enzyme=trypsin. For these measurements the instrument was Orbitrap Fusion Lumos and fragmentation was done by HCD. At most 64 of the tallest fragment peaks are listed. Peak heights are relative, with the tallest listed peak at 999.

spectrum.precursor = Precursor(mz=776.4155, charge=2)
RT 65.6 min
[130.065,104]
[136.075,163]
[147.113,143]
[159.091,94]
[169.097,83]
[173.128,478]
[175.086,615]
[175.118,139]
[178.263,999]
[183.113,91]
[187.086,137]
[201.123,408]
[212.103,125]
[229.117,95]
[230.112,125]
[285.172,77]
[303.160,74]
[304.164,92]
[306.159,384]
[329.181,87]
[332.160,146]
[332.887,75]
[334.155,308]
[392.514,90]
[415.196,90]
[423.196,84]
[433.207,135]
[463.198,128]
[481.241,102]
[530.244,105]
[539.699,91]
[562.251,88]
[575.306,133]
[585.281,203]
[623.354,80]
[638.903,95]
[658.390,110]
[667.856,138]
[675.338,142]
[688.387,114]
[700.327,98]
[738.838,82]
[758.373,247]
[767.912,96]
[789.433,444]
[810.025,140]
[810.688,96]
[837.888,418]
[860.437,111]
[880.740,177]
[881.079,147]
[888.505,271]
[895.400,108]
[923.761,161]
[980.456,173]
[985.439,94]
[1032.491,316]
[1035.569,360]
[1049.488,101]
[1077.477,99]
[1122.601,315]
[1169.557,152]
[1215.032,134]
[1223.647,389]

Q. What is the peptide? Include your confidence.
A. SLQTSFVTLDEAIK
Probability correct: 99%

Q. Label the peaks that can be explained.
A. 147.113 is y1, 575.306 is y5, 688.387 is y6, 789.433 is y7, 888.505 is y8, 1035.569 is y9, 1122.601 is y10, 1223.647 is y11, 201.123 is b2, 329.181 is b3, 183.113 is b2-H2O, 173.128 is a2

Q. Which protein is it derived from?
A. V-type proton ATPase subunit D (ATP6V1D, A0A096NVN8, Papio anubis), residues 150 to 163.

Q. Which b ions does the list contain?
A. b2 and b3.